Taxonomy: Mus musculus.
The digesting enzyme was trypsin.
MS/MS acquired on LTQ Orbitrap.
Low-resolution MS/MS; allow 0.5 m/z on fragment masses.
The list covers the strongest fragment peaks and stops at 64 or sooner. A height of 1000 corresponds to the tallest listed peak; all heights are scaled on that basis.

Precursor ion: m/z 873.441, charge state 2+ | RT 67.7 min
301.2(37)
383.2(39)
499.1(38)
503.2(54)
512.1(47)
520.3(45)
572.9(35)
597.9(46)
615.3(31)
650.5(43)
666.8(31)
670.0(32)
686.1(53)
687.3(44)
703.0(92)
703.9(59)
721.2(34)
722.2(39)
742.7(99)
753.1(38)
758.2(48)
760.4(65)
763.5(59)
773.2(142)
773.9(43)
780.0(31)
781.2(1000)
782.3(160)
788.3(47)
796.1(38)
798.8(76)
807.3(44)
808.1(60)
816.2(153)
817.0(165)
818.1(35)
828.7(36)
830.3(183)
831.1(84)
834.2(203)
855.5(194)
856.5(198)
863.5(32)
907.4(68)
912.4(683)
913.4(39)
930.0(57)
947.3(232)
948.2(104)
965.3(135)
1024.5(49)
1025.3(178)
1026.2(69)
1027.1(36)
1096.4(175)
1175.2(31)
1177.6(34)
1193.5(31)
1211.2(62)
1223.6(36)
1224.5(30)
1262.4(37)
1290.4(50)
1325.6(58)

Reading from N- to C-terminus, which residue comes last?
Lysine, i.e. K.

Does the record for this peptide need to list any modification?
Yes. On the peptide: a heavy SILAC label on K16.

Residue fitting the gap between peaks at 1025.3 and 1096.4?
The match is alanine (A): gap 71.1, residue mass 71.0.

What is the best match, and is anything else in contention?
1) ISYGNDALMPSLTETK(+6) [99%]

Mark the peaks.
y3 = 383.2 | b7-H2O = 703.0 | b7 = 721.2 | y14++ = 773.2 | y7 = 781.2 | y7 isotope = 782.3 | b8-H2O = 816.2 | y15++ or b8-NH3 = 817.0 | b8 = 834.2 | y8 = 912.4 | y8 isotope = 913.4 | b9-H2O = 947.3 | b9-H2O isotope = 948.2 | b9 = 965.3 | y9 = 1025.3 | y9 isotope = 1026.2 | y10 = 1096.4 | y11-H2O = 1193.5 | b12 = 1262.4 | y12 = 1325.6

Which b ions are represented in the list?
b7, b8, b9 and b12.

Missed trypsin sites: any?
None present.

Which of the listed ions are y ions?
y3, y7, y8, y9, y10, y12 and y14.

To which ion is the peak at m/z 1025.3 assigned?
The signal at m/z 1025.3 is annotated y9: the last 9 residues (LMPSLTETK), charge 1+.